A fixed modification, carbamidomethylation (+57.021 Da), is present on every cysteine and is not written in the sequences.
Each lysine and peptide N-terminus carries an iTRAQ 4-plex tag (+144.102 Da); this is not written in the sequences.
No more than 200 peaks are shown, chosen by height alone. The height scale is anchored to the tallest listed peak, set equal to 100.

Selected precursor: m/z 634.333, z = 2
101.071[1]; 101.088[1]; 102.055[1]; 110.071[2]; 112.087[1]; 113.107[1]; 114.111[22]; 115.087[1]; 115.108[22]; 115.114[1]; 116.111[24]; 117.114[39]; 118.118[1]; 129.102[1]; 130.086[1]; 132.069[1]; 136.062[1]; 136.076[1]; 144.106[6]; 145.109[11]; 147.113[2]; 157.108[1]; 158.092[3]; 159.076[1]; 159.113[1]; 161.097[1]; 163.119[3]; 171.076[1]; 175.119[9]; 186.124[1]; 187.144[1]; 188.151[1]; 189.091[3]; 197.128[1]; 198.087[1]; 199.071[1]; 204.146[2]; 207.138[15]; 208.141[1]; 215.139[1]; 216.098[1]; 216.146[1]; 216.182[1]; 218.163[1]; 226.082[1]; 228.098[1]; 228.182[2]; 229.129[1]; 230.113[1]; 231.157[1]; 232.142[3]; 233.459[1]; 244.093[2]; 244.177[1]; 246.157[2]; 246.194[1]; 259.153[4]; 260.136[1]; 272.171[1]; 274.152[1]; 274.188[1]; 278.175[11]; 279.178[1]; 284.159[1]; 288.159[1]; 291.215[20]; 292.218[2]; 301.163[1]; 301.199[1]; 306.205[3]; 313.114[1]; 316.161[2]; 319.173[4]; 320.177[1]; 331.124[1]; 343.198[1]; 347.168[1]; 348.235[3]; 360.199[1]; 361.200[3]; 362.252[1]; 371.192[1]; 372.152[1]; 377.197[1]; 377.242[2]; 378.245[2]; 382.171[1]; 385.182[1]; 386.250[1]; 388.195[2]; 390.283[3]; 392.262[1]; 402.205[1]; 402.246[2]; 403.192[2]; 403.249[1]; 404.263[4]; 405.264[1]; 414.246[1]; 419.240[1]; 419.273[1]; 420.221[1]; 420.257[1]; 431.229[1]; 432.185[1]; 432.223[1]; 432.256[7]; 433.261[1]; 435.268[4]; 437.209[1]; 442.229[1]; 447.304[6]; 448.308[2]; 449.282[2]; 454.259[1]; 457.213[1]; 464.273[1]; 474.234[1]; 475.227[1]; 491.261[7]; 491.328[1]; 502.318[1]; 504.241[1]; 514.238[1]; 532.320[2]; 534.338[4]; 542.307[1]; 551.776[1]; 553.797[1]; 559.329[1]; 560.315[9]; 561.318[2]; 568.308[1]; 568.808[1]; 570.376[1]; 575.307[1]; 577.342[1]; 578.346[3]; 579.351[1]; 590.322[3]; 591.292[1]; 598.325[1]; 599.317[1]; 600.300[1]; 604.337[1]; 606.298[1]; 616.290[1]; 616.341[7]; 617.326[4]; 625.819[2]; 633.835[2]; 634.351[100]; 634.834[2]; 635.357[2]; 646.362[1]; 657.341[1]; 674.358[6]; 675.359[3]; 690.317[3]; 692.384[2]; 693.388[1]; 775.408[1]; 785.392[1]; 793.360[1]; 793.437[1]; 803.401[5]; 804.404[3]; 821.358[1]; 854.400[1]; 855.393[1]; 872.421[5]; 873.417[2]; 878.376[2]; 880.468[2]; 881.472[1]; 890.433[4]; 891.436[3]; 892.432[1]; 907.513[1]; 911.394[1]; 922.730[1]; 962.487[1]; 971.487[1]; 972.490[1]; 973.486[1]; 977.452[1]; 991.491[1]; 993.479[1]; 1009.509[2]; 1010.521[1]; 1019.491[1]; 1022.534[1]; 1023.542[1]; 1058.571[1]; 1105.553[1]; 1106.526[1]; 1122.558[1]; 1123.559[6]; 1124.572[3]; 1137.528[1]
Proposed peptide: NESTNMGVK (0.99)
PTMs: only the fixed ones; Calculated mass: 1266.6482 Da; Explained intensity: 33%; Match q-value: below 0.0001; Source protein: Sperm head and tail associated protein (Nsun4, C4P6S0); Residues: 757-765; Taxon: Mus musculus; Order taken from the database: none
Peaks accounted for: 102.06 immonium E, 114.11 tag reporter, 115.11 tag reporter, 115.11 tag reporter, 116.11 tag reporter, 117.11 tag reporter, 118.12 tag reporter M+1, 145.11 intact tag, 231.16 a1, 259.15 b1, 274.19 y1-NH3, 291.22 y1, 292.22 y1 M+1, 360.20 a2, 388.20 b2, 390.28 y2, 432.22 y7-NH3(2+), 447.30 y3, 448.31 y3 M+1, 457.21 b3-H2O, 475.23 b3, 578.35 y4, 579.35 y4 M+1, 625.82 parent-NH3(2+), 690.32 b5, 692.38 y5, 693.39 y5 M+1, 793.36 a6, 793.44 y6, 821.36 b6, 878.38 b7, 880.47 y7, 881.47 y7 M+1, 977.45 b8, 991.49 y8-H2O, 1009.51 y8, 1010.52 y8 M+1

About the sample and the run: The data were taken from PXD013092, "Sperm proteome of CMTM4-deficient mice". The sample under study is from Mus musculus. The peptides result from digestion with trypsin. Note that the instrument was Q Exactive.